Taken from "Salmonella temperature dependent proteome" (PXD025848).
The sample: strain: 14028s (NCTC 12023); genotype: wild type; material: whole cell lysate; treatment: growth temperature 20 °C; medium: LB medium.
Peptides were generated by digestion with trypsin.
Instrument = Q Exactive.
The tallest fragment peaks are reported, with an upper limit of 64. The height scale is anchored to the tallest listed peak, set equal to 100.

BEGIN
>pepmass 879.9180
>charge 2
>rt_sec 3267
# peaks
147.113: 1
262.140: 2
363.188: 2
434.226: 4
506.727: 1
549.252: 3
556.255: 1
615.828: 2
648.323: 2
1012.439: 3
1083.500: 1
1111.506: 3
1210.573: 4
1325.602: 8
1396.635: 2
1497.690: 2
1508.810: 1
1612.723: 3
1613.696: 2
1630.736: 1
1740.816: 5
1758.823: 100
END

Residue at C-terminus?
K = lysine.

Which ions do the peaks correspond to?
1758.823  prec
1325.602  b12
1210.573  b11
434.226  y4
1111.506  b10
1612.723  b15
549.252  y5
1012.439  b9
615.828  y11^2
262.140  y2
363.188  y3
1396.635  b13
1497.690  b14
648.323  y6
147.113  y1
506.727  b9^2
1630.736  y15-NH3
556.255  b10^2

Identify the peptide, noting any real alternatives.
1. [Gln->pyro-Glu]-QQSSDRAQQVVDATDK | confident

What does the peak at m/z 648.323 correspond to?
The signal at m/z 648.323 corresponds to y6, namely the last 6 residues (VDATDK), charge 1+.

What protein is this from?
Transaldolase B (talB, P66955, Salmonella typhimurium), residues 61 to 76; number of other genes with the same peptide: 4.

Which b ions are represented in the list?
b9, b10, b11, b12, b13, b14 and b15.

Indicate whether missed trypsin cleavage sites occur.
Total missed: 1 (after R6).